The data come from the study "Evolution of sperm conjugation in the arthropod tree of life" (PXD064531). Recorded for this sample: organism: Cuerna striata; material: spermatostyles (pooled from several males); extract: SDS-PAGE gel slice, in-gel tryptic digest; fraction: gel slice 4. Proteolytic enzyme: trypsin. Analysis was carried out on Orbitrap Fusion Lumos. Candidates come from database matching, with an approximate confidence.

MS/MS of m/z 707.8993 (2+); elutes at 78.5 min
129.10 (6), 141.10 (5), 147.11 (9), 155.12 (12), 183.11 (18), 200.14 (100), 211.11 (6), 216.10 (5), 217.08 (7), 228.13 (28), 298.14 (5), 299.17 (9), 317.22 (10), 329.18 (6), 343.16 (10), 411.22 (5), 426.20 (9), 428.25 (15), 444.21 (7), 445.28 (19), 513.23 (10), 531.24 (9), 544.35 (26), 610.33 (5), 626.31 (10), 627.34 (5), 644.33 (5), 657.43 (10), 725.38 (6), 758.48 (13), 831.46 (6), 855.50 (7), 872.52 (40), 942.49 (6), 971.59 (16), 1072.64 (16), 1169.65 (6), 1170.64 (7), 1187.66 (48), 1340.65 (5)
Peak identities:
  147.11 y1 +K
  317.22 y3 +AV
  445.28 y4 +Q
  544.35 y5 +V
  657.43 y6 +I
  758.48 y7 +T
  872.52 y8 +N
  971.59 y9 +V
  1072.64 y10 +T
  1187.66 y11 +D
  228.13 b2 +NI
  343.16 b3 +D
  444.21 b4 +T
  129.10 y1-H2O
  428.25 y4-NH3
  855.50 y8-NH3
  1169.65 y11-H2O
  1170.64 y11-NH3
  211.11 b2-NH3
  426.20 b4-H2O
  200.14 a2
  216.10 int(NT)
  217.08 int(DT)
  299.17 int(VQA)
  329.18 int(NTI)
Putative IDs:
1. NIDTVNTIVQAVK (confident, 99%)
Chemical formula: C61H107N17O21; Calculated mass: 1413.7827 Da; Error: +0.9 ppm; Intensity explained: 79%; Backbone bonds with an ion: 10 of 12; Precursor neutral mass: 1413.784 Da